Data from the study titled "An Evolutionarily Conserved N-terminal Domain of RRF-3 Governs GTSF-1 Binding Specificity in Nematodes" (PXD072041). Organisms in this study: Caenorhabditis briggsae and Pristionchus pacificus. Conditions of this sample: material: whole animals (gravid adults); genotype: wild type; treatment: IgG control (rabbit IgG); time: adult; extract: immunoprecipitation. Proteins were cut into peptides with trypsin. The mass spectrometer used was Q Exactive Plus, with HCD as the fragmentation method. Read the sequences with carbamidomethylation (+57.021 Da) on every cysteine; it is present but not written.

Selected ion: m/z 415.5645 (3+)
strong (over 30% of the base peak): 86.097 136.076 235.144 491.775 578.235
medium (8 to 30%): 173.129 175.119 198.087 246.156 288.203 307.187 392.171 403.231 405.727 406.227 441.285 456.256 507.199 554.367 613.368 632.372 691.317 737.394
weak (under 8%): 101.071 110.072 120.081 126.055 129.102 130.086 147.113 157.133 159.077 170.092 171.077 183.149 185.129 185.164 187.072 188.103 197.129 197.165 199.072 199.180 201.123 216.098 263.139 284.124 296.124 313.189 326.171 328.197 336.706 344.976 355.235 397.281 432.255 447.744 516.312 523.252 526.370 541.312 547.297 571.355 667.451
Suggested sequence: KAQLLLADGCR (firm)
PTMs: only the fixed ones | Formula: C52H93N17O16S | Calculated monoisotopic mass: 1243.6707 Da | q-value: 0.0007 | From protein: NADH dehydrogenase [ubiquinone] 1 beta subcomplex subunit 9 (WBGene00115719, A0A2A6BV58) | Residues: 63-73 | Organism: Pristionchus pacificus | Order taken from the database: K1-Q3, G9-C10
Matched peaks: immonium L/I = 86.097, immonium Q = 101.071, y1 = 175.119, internal-AQL = 313.189, b3 = 328.197, internal-QLL = 355.235, y3 = 392.171, b4 = 441.285, y4 = 507.199, a5 = 526.370, b5 = 554.367, y5 = 578.235, b6 = 667.451, y6 = 691.317